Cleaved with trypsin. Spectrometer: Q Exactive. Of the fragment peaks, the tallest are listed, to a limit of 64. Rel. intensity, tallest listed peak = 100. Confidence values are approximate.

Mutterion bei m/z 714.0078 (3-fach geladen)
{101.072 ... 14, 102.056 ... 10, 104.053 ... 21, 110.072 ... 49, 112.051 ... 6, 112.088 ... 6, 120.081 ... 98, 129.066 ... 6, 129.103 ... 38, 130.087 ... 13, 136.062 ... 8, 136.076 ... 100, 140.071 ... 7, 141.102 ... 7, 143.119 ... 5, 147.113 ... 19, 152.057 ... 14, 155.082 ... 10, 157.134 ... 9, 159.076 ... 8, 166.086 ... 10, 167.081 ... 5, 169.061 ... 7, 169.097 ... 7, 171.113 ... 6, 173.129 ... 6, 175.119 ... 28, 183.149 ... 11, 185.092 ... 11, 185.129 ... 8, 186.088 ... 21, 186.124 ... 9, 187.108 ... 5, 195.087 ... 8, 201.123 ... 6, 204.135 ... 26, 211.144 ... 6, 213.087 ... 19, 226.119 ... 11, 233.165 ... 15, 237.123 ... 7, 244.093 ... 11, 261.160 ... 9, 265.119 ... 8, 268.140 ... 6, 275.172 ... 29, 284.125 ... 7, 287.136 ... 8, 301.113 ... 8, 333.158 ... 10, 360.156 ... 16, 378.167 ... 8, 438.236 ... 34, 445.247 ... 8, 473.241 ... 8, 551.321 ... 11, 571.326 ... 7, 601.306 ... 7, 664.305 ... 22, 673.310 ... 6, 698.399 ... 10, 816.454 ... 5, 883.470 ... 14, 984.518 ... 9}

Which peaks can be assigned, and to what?
101.07  immonium Q
102.06  a1
104.05  immonium M
120.08  immonium F
129.07  internal AG
129.10  y1-18
130.09  y1-17
136.08  immonium Y
147.11  y1
157.13  internal IA-28
159.08  internal TG
185.13  internal IA
186.09  internal AN
186.12  y2-18
187.11  y2-17
204.14  y2
213.09  b2-18
233.17  internal FI-28
237.12  internal YT-28
244.09  internal NE
261.16  internal FI
265.12  internal YT
275.17  y3
287.14  internal TGQ
301.11  internal NEG
333.16  internal GQF
360.16  b3-18
378.17  b3
438.24  y4
473.24  b4-18
551.32  y5
883.47  y8
984.52  y9

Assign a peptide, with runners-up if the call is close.
ETFIANEGMYTGQFIYAGK, 0.99